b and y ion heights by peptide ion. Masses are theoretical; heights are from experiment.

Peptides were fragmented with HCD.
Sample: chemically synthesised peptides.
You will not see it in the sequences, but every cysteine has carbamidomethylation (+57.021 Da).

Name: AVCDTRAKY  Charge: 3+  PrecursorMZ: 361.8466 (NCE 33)
171.113 234 = b2; 182.081 603 = y1; 310.176 67 = y2; 319.685 222 = y5(2+);
377.198 105 = y6(2+); 381.213 53 = y3; 457.213 386 = y7(2+); 537.314 100 = y4;
638.362 999 = y5; 753.389 780 = y6; 913.420 403 = y7

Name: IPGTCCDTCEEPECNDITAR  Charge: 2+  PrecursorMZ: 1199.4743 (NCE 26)
175.119 48 = y1; 246.156 43 = y2; 347.204 172 = y3; 460.288 205 = y4;
529.244 37 = b5; 804.302 213 = b7; 849.388 116 = y7; 905.349 47 = b8;
1065.380 33 = b9; 1075.484 865 = y9; 1142.932 999 = y19(2+); 1194.422 157 = b10;
1204.526 181 = y10; 1323.465 430 = b11; 1333.569 36 = y11; 1594.647 129 = y13

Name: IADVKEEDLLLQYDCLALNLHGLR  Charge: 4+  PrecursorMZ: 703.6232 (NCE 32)
175.119 180 = y1; 185.128 203 = b2; 241.645 32 = y4(2+); 288.203 63 = y2;
298.187 27 = y5(2+); 300.155 156 = b3; 345.224 586 = y3; 355.209 50 = y6(2+);
389.554 21 = y10(3+); 399.224 80 = b4; 411.751 111 = y7(2+); 427.896 12 = y11(3+);
447.269 217 = y8(2+); 450.719 143 = b8(2+); 482.283 559 = y4; 503.811 177 = y9(2+);
507.261 175 = b9(2+); 524.937 23 = y13(3+); 527.319 71 = b5; 562.631 39 = y14(3+);
563.803 114 = b10(2+); 583.827 374 = y10(2+); 595.367 293 = y5; 620.345 29 = b11(2+);
641.340 486 = y11(2+); 656.361 84 = b6; 676.363 11 = y17(3+); 684.374 24 = b12(2+);
709.410 702 = y6; 722.872 974 = y12(2+); 765.906 18 = b13(2+); 785.404 98 = b7;
786.901 471 = y13(2+); 805.090 14 = y20(3+); 822.494 658 = y7; 838.112 13 = y21(3+);
843.443 394 = y14(2+); 893.532 898 = y8; 899.985 52 = y15(2+); 900.431 575 = b8;
956.527 21 = y16(2+); 995.496 105 = b17(2+); 1006.616 252 = y9; 1013.515 999 = b9;
1078.562 9 = y18(2+); 1126.599 636 = b10; 1166.646 149 = y10; 1239.683 82 = b11;
1281.673 157 = y11; 1367.742 22 = b12; 1444.737 119 = y12; 1572.795 13 = y13

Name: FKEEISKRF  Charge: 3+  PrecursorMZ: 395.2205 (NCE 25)
166.086 29 = y1; 225.645 5 = y3(2+); 267.632 14 = b4(2+); 269.161 66 = y4(2+);
276.171 59 = b2; 322.187 38 = y2; 324.174 11 = b5(2+); 325.703 93 = y5(2+);
390.224 58 = y6(2+); 405.213 30 = b3; 450.282 88 = y3; 454.745 559 = y7(2+);
509.788 38 = b8(2+); 518.793 999 = y8(2+); 534.256 104 = b4; 537.314 335 = y4;
647.340 16 = b5; 650.398 73 = y5; 779.441 60 = y6; 908.484 62 = y7

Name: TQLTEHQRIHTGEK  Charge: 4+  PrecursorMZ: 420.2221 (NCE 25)
147.113 41 = y1; 217.616 5 = y4(2+); 230.114 183 = b2; 276.155 3 = y2;
286.145 4 = y5(2+); 333.177 15 = y3; 343.198 11 = b3; 369.200 33 = y9(3+);
369.868 4 = b9(3+); 412.214 36 = y10(3+); 434.225 29 = y4; 445.897 175 = y11(3+);
483.592 999 = y12(3+); 484.767 76 = y8(2+); 511.259 13 = b13(3+); 526.278 60 = y13(3+);
553.297 101 = y9(2+); 554.299 22 = b9(2+); 571.283 11 = y5; 573.288 41 = b5;
617.818 131 = y10(2+); 668.342 184 = y11(2+); 684.367 5 = y6; 724.884 14 = y12(2+)

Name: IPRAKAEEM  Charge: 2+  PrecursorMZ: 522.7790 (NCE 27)
150.058 179 = y1; 279.101 127 = y2; 383.732 197 = b7(2+); 448.253 999 = b8(2+);
466.237 542 = y8(2+); 566.377 151 = b5; 637.414 256 = b6; 766.457 438 = b7;
931.467 251 = y8

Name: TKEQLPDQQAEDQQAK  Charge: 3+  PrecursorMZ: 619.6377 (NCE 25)
147.113 111 = y1; 230.150 122 = b2; 459.220 99 = y8(2+); 470.740 171 = b8(2+);
474.267 106 = y4; 487.251 115 = b4; 534.770 449 = b9(2+); 570.288 142 = b10(2+);
589.294 341 = y5; 600.335 951 = b5; 629.289 999 = y11(2+); 685.831 202 = y12(2+);
718.337 761 = y6; 789.374 941 = y7; 812.415 199 = b7; 820.382 93 = b14(2+);
917.432 321 = y8; 940.473 231 = b8

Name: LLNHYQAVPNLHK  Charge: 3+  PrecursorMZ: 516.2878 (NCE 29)
147.113 45 = y1; 227.175 43 = b2; 284.172 118 = y2; 304.679 194 = y5(2+);
354.214 7 = y6(2+); 385.203 89 = b6(2+); 397.256 44 = y3; 420.722 88 = b7(2+);
478.277 23 = b4; 511.299 57 = y4; 603.823 44 = y10(2+); 608.352 999 = y5;
641.341 49 = b5; 660.844 139 = y11(2+); 707.420 58 = y6; 717.386 105 = y12(2+);
769.399 121 = b6; 778.457 62 = y7; 840.436 513 = b7; 906.516 23 = y8;
939.505 49 = b8; 1069.579 38 = y9; 1150.600 7 = b10

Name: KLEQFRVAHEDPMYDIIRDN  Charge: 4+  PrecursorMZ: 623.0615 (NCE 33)
133.061 262 = y1; 242.186 46 = b2; 315.682 19 = y5(2+); 371.229 25 = b3;
404.189 103 = y3; 451.902 642 = b11(3+); 484.253 183 = b12(3+); 486.785 27 = b8(2+);
517.273 321 = y4; 555.314 139 = b9(2+); 568.774 48 = y9(2+); 619.836 111 = b10(2+);
620.630 42 = b15(3+); 630.357 273 = y5; 677.349 999 = b11(2+); 725.875 231 = b12(2+);
745.384 461 = y6; 791.396 238 = b13(2+); 908.447 401 = y7; 930.441 90 = b15(2+);
972.562 32 = b8; 1039.488 60 = y8; 1136.541 54 = y9

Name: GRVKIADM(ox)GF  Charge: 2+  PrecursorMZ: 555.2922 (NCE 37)
166.086 999 = y1; 214.130 112 = b2; 223.108 344 = y2; 313.198 108 = b3;
370.143 109 = y3; 370.724 100 = b7(2+); 441.293 282 = b4; 554.377 182 = b5;
625.414 286 = b6; 740.441 583 = b7

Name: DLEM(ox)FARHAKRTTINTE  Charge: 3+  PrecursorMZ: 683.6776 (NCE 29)
148.060 999 = y1; 229.118 430 = b2; 249.108 847 = y2; 358.161 141 = b3;
363.151 68 = y3; 505.196 49 = b4; 508.735 109 = b8(2+); 517.285 49 = y9(2+);
544.253 70 = b9(2+); 585.815 27 = y10(2+); 608.301 66 = b10(2+); 663.865 70 = y11(2+);
678.330 934 = y6; 699.384 150 = y12(2+); 772.918 225 = y13(2+); 787.399 150 = b13(2+);
834.432 35 = y7; 843.941 308 = b14(2+); 846.436 260 = y14(2+); 900.962 788 = b15(2+);
910.957 447 = y15(2+); 951.486 170 = b16(2+); 962.527 71 = y8

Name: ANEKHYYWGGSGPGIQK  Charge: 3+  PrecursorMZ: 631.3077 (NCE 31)
147.113 245 = y1; 186.087 184 = b2; 271.668 85 = y5(2+); 275.171 244 = y2;
290.646 22 = b5(2+); 300.179 27 = y6(2+); 315.130 39 = b3; 372.177 90 = b6(2+);
443.225 32 = b4; 445.277 87 = y4; 453.709 95 = b7(2+); 493.756 37 = y10(2+);
542.330 283 = y5; 546.749 160 = b8(2+); 575.259 115 = b9(2+); 580.284 134 = b5;
599.351 179 = y6; 603.770 29 = b10(2+); 675.797 99 = b12(2+); 686.383 190 = y7;
725.349 74 = y13(2+); 752.834 155 = b14(2+); 789.397 33 = y14(2+); 800.426 999 = y9;
809.376 79 = b15(2+); 853.918 30 = y15(2+); 906.410 350 = b7; 910.939 28 = y16(2+);
986.505 344 = y10; 1092.490 36 = b8; 1149.569 35 = y11

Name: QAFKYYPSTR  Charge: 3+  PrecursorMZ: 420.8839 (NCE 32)
175.119 106 = y1; 200.103 12 = b2; 230.629 192 = y4(2+); 276.167 150 = y2;
312.161 7 = y5(2+); 347.171 20 = b3; 363.199 301 = y3; 457.740 14 = y7(2+);
460.251 999 = y4; 531.274 5 = y8(2+); 623.315 131 = y5; 638.330 5 = b5;
786.378 120 = y6; 914.473 14 = y7

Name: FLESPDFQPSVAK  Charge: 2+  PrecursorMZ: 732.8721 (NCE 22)
147.113 41 = y1; 218.150 153 = y2; 261.160 870 = b2; 317.218 22 = y3;
390.202 433 = b3; 404.250 18 = y4; 477.234 471 = b4; 494.759 279 = y9(2+);
501.303 461 = y5; 538.275 174 = y10(2+); 574.287 19 = b5; 602.796 174 = y11(2+);
629.362 94 = y6; 659.338 84 = y12(2+); 689.314 25 = b6; 776.430 74 = y7;
836.383 42 = b7; 891.457 54 = y8; 964.441 148 = b8; 988.510 999 = y9;
1061.494 4 = b9; 1075.542 550 = y10; 1148.526 6 = b10; 1204.584 559 = y11;
1247.594 51 = b11; 1317.668 11 = y12; 1318.631 27 = b12